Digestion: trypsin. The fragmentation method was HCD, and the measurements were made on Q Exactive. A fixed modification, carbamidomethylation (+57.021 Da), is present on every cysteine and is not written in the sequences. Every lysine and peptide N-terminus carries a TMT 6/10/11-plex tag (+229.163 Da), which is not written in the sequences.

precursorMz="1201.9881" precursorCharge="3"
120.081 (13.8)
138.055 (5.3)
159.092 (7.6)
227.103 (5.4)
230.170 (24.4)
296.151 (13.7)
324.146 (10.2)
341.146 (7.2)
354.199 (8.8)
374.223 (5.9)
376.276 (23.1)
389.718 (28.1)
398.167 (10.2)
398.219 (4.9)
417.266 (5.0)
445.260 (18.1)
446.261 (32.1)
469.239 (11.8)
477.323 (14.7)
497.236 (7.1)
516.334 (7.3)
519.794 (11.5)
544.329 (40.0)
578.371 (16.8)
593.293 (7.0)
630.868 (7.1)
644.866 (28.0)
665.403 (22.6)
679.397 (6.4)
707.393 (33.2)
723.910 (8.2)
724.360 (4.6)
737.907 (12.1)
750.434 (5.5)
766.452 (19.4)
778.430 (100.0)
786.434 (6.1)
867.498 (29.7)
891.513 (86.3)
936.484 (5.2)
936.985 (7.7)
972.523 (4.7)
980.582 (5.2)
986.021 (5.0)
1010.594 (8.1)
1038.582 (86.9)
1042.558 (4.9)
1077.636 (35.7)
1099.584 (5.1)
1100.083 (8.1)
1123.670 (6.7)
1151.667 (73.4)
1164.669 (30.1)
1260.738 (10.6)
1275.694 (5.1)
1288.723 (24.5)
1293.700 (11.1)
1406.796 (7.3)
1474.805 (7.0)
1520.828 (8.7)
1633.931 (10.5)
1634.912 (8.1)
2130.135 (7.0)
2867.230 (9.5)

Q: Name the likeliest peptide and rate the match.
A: GSAVYAIFLHWPENGVLNLESPITTSTTK (prob. 99%)

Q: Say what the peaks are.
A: y1+ +K at 376.276, y2+ +T at 477.323, y3+ +T at 578.371, y4+ +S at 665.403, y5+ +T at 766.452, y6+ +T at 867.498, y7+ +I at 980.582, y8+ +P at 1077.636, y9+ +S at 1164.669, y10+ +E at 1293.700, y11+ +L at 1406.796, y12+ +N at 1520.828, y13+ +L at 1633.931, y18+ at 2130.135, b2+ +GS at 374.223, b3+ +A at 445.260, b4+ +V at 544.329, b5+ +Y at 707.393, b6+ +A at 778.430, b7+ +I at 891.513, b8+ +F at 1038.582, b9+ +L at 1151.667, b10+ +H at 1288.723, b10++ at 644.866, b11+ +W at 1474.805, b11++ at 737.907, b12++ +P at 786.434, b15++ +ENG at 936.484, b16++ +V at 986.021, b17++ +L at 1042.558, b18++ +N at 1099.584, y10-H2O+ at 1275.694, a3+ at 417.266, a4+ at 516.334, a5+ at 679.397, a6+ at 750.434, a8+ at 1010.594, a9+ at 1123.670, a10+ at 1260.738, internal PE at 227.103, internal HW-CO at 296.151, internal HW at 324.146, internal PEN at 341.146, internal PENG at 398.167, internal FLH at 398.219, internal PENGV at 497.236, imm. F at 120.081, imm. W at 159.092, whole tag at 230.170, b15++ isotope at 936.985, b18++ isotope at 1100.083

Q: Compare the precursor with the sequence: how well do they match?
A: Referenced to the computed m/z of 1201.9870, the error is +1.0 ppm.

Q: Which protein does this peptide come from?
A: Tissue alpha-L-fucosidase (FUCA1, P04066), residues 392 to 420.